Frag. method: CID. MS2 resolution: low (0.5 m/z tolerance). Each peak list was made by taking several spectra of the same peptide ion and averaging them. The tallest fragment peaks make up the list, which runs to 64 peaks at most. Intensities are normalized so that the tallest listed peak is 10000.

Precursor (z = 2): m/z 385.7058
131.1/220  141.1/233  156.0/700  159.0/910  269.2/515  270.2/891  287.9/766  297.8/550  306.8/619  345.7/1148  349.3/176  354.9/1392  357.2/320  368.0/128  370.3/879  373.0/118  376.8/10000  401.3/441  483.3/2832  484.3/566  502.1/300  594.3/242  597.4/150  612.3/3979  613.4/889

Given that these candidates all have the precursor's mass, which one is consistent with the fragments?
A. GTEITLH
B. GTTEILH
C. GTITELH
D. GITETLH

A
Matched b and y fragment ions: 11 for A, 7 for B, 8 for C and 6 for D.

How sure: firm
Ions assigned: a2 = 131.1, b2-H2O = 141.1, y1 = 156.0, b2 = 159.0, y2 = 269.2, b3-H2O = 270.2, b3 = 287.9, y5-H2O^2+ = 297.8, y5^2+ = 306.8, y6^2+ = 357.2, y3 = 370.3, precursor-H2O^2+ = 376.8, b4 = 401.3, y4 = 483.3, b5 = 502.1, y5-H2O = 594.3, y5 = 612.3, y5 isotope = 613.4